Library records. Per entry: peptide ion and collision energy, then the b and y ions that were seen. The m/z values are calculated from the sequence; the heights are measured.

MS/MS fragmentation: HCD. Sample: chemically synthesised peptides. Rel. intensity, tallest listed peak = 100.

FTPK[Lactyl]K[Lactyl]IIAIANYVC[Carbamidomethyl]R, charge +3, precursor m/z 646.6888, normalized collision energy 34
175.119 58 y1
249.123 29 b2
373.708 20 b5^2
430.250 14 b6^2
486.792 17 b7^2
546.292 14 b4
746.408 81 b5
859.492 100 b6
972.576 11 b7
1043.614 24 b8

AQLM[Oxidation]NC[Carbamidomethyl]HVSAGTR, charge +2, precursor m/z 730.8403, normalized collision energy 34
175.119 16 y1
200.103 100 b2
313.187 31 b3
333.188 25 y3
491.257 79 y5
590.326 38 y6
727.385 31 y7

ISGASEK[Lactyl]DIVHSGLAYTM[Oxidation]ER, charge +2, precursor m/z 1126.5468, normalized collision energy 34
175.119 100 y1
258.145 36 b3
304.162 13 y2
329.182 25 b4
545.257 24 b6
715.308 18 y5
786.345 20 y6
860.400 71 b8
956.451 30 y8
973.484 34 b9
1043.483 61 y9
1180.542 80 y10
1209.611 39 b11
1279.610 39 y11

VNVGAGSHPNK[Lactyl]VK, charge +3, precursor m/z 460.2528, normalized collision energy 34
147.113 16 y1
214.119 73 b2
246.181 6 y2
313.187 2 b3
329.200 6 y5^2
397.730 14 y6^2
410.209 1 b9^2
441.246 5 b5
446.297 7 y3
469.756 14 y8^2
505.275 14 y9^2
533.786 54 y10^2
560.340 9 y4
583.320 17 y11^2
640.341 3 y12^2
657.393 100 y5
794.452 8 y6
881.484 5 y7
938.505 15 y8
1009.543 4 y9
1066.564 20 y10
1133.570 1 b11

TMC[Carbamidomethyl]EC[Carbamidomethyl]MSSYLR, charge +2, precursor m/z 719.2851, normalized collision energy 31
175.119 51 y1
233.095 26 b2
288.203 7 y2
393.126 14 b3
451.266 8 y3
458.704 9 y7^2
522.169 4 b4
538.298 15 y4
603.241 22 y9^2
625.330 49 y5
668.761 4 y10^2
682.199 1 b5
756.371 53 y6
916.402 92 y7
1045.444 63 y8
1205.475 100 y9
1336.515 1 y10

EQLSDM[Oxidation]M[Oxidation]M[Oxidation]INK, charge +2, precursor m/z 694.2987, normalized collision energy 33
147.113 22 y1
258.108 100 b2
261.156 61 y2
371.193 9 b3
374.240 17 y3
408.177 3 y6^2
465.690 4 y7^2
509.206 6 y8^2
521.275 19 y4
565.748 6 y9^2
668.311 18 y5
720.287 2 b6
815.346 18 y6
930.373 23 y7
1014.358 1 b8
1017.405 60 y8
1130.489 27 y9

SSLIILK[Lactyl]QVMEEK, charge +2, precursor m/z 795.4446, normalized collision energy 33
147.113 22 y1
175.071 11 b2
276.155 19 y2
288.155 95 b3
401.239 56 b4
405.198 23 y3
478.295 4 b8^2
514.324 19 b5
536.238 53 y4
538.786 4 y8^2
627.408 6 b6
635.307 34 y5
763.365 35 y6
963.482 74 y7
1076.566 90 y8
1189.650 100 y9
1302.734 23 y10

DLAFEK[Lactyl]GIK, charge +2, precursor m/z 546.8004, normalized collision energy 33
147.113 72 y1
229.118 74 b2
260.197 44 y2
300.155 16 b3
317.218 23 y3
397.226 6 y6^2
417.206 12 b7^2
517.334 27 y4
646.377 33 y5
793.445 64 y6
864.483 100 y7